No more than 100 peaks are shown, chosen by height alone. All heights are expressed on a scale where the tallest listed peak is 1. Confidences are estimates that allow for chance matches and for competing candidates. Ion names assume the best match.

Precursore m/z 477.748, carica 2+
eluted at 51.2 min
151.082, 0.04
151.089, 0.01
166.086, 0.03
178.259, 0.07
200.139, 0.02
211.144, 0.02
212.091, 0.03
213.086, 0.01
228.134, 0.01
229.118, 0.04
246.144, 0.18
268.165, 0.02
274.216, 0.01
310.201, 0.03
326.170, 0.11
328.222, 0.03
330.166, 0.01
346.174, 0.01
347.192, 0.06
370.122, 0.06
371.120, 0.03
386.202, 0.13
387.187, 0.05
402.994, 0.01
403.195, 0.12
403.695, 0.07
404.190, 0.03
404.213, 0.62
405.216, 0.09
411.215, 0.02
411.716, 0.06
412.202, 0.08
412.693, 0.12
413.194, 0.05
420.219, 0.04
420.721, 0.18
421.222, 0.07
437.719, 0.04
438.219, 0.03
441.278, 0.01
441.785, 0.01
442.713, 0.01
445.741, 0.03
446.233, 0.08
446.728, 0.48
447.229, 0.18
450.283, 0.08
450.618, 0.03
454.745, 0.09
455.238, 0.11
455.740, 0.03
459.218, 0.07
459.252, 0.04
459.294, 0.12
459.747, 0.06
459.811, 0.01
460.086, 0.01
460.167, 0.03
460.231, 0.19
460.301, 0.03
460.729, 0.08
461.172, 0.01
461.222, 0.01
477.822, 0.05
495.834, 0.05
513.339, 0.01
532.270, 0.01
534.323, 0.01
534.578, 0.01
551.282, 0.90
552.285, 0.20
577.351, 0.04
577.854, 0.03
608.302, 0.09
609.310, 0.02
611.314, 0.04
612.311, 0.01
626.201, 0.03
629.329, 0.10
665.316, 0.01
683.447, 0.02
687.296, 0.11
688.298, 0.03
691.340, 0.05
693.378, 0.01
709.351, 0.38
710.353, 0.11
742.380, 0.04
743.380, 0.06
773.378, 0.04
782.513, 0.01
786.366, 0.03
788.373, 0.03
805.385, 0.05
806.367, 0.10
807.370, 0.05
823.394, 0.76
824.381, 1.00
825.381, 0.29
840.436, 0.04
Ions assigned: 211.144 = b2; 213.086 = int PD; 228.134 = y2-H2O; 229.118 = y2-NH3; 246.144 = y2; 326.170 = b3; 330.166 = y3-NH3; 347.192 = y3; 386.202 = y4-H2O; 387.187 = y4-NH3; 404.213 = y4; 405.216 = y4 13C; 532.270 = y5; 551.282 = b5; 552.285 = b5 13C; 608.302 = b6; 609.310 = b6 13C; 611.314 = y6-H2O; 629.329 = y6; 691.340 = b7-H2O; 709.351 = b7; 710.353 = b7 13C; 805.385 = b8-H2O; 806.367 = b8-NH3; 807.370 = b8-NH3 13C; 823.394 = b8; 824.381 = y8-NH3; 825.381 = y8-NH3 13C
Likeliest peptide: IPDPQGTNL
Estimated confidence: very high, 99%
Modifications: none
Monoisotopic mass: 953.4818 Da
Protein: Prostaglandin G/H synthase 1 (PTGS1, P23219)
Location: 187-195
Taxon: Homo sapiens
Measured neutral mass: 953.481 Da
Order not shown by the fragments: I1-P2

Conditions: The sample material stems from Homo sapiens. Experimental condition: material: brain tumor tissue; clinical group: medulloblastoma; extract: HLA class I immunoprecipitation (W6/32). Proteolytic digestion was not part of the sample preparation. The fragmentation method was CID, and the measurements were made on Orbitrap Fusion Lumos.